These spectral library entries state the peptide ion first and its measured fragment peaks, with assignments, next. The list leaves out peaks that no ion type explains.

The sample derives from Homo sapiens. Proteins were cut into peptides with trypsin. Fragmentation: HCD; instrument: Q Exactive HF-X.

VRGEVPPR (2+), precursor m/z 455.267
541.308 ... 1.00 b5
175.120 ... 0.90 y1
654.354 ... 0.82 y6
369.223 ... 0.52 y3
352.198 ... 0.52 y3-NH3
442.241 ... 0.51 b4
468.294 ... 0.45 y4
239.150 ... 0.40 b2-NH3
397.217 ... 0.37 y7-NH3^2
256.177 ... 0.32 b2
Estimated probability: 0.95

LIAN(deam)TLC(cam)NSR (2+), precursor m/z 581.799
936.420 ... 1.00 y8
199.180 ... 0.80 a2
865.387 ... 0.30 y7
227.176 ... 0.26 b2
649.308 ... 0.15 y5
536.222 ... 0.14 y4
175.119 ... 0.10 y1
1049.505 ... 0.09 y9
Estimated probability: 0.99